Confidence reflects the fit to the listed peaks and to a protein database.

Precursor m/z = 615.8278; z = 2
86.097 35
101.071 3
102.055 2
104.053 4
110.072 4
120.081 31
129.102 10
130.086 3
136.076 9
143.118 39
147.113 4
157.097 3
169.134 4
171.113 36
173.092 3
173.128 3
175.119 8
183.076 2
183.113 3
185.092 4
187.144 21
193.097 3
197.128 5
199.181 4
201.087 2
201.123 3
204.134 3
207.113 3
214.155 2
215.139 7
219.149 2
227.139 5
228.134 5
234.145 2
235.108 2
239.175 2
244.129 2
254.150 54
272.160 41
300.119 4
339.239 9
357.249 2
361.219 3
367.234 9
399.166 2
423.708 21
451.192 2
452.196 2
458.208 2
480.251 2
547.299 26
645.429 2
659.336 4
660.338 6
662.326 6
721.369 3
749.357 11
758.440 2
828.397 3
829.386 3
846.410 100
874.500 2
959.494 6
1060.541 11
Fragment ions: 175.12: y1 +R, 361.22: y3 +SV, 547.30: y4 +W, 662.33: y5 +D, 749.36: y6 +S, 846.41: y7 +P, 423.71: y7 2+, 959.49: y8 +L, 480.25: y8 2+, 1060.54: y9 +T, 171.11: b2 +AV, 272.16: b3 +T, 828.40: y7-H2O, 829.39: y7-NH3, 254.15: b3-H2O, 367.23: b4-H2O, 143.12: a2, 157.10: internal PS-CO, 173.13: internal VT-CO, 183.11: internal VT-H2O, 185.09: internal PS, 187.14: internal TL-CO, 197.13: internal TL-H2O, 201.12: internal VT, 215.14: internal TL, 300.12: internal PSD, 86.10: immonium L/I
Ranked matches:
1. AVTLPSDWSVR	99%
Formula: C55H87N15O17
Precursor error: +0.5 ppm
Bond coverage: 8 of 10
Source protein: AB hydrolase-1 domain-containing protein (ephx2, A0A8C4DTQ7)
Organism: Dicentrarchus labrax
Observed mass: 1229.641 Da

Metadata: Source species: Dicentrarchus labrax. Digestion: trypsin. The measurements were made on Q Exactive.